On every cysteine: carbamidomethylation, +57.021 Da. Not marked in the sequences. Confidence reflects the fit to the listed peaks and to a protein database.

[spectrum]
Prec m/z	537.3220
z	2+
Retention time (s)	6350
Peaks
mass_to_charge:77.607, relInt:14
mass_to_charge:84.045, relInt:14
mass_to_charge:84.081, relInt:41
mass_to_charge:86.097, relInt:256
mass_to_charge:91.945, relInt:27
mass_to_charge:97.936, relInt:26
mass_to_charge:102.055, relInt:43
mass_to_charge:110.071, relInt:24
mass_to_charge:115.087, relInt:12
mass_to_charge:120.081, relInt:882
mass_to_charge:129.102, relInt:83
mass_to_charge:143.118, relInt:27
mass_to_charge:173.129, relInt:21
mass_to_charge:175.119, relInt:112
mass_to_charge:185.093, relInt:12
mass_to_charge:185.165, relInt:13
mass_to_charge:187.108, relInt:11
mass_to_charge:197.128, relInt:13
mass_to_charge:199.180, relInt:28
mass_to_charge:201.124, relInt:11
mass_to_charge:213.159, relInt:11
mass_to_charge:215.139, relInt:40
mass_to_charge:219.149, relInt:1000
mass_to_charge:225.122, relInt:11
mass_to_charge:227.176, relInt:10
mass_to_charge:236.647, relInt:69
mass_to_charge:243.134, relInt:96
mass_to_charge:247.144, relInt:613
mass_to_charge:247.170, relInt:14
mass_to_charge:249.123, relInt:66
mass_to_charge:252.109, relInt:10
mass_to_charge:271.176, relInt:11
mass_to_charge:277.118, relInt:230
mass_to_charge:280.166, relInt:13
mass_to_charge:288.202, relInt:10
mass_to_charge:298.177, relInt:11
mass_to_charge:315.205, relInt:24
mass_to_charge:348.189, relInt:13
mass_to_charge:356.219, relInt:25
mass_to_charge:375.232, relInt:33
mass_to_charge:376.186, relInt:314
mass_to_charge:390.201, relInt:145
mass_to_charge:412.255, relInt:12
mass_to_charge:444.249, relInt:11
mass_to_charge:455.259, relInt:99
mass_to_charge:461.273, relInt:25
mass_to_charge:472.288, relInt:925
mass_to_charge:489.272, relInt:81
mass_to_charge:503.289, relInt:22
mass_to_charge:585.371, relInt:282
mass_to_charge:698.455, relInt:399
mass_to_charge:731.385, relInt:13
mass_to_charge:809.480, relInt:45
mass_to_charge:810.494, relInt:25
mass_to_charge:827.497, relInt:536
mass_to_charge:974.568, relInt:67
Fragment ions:
- immonium E-H2O, 84.045
- immonium L/I, 86.097
- immonium E, 102.055
- immonium F, 120.081
- int(SL-CO), 173.129
- y1, 175.119
- int(PS), 185.093
- int(LI-CO), 199.180
- int(SL), 201.124
- int(EL-CO), 215.139
- a2, 219.149
- int(EL-H2O), 225.122
- int(LI), 227.176
- y4(2+), 236.647
- int(EL), 243.134
- b2, 247.144
- int(FE-CO), 249.123
- y2-NH3, 271.176
- int(FE), 277.118
- int(IPS-H2O), 280.166
- y2, 288.202
- int(IPS), 298.177
- a3, 348.189
- int(ELI), 356.219
- y3, 375.232
- b3, 376.186
- int(FEL), 390.201
- y4-NH3, 455.259
- a4, 461.273
- y4, 472.288
- b4, 489.272
- int(FELI), 503.289
- y5, 585.371
- y6, 698.455
- y7-H2O, 809.480
- y7, 827.497
- y8, 974.568
First choice: VFELIPSLR - 0.99
PTMs: none | Molecular formula: C51H84N12O13 | Mass error: +1.3 ppm | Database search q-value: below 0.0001 | Observed mass: 1072.629 Da | Order taken from the database: none

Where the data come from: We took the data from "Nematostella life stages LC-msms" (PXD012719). This one is from Nematostella vectensis. Proteins were cut into peptides with trypsin. Instrument = Q Exactive; fragmentation = HCD.